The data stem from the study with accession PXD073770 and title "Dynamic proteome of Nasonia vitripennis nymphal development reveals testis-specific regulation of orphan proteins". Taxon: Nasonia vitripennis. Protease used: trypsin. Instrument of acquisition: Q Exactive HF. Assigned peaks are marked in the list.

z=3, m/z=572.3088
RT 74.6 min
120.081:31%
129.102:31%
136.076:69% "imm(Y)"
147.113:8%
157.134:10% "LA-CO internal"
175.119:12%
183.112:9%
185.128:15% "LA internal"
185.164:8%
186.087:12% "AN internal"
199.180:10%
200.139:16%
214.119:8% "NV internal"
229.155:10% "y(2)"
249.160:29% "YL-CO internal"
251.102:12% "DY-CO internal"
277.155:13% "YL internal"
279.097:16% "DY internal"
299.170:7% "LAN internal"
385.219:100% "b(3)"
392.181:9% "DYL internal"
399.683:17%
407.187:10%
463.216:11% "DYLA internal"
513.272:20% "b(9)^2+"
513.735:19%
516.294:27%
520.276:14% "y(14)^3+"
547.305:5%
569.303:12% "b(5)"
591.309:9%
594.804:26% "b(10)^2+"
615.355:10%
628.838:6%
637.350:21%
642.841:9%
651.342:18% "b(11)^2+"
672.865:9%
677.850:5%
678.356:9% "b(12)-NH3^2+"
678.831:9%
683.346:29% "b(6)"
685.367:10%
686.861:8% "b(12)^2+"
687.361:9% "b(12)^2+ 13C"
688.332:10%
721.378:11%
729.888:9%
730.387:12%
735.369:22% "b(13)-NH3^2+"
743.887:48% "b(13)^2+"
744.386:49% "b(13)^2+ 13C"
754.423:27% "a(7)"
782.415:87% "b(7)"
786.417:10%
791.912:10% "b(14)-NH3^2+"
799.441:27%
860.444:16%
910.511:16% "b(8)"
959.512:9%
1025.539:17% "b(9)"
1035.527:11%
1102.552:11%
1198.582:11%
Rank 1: RLDPSNVKDYLANIP (very high)
Mods: none
Formula: C76H123N21O24
Monoisotopic mass: 1713.9050 Da
Error: -0.2 ppm
Bonds covered: 11 of 14
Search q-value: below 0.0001
Neutral mass: 1713.905 Da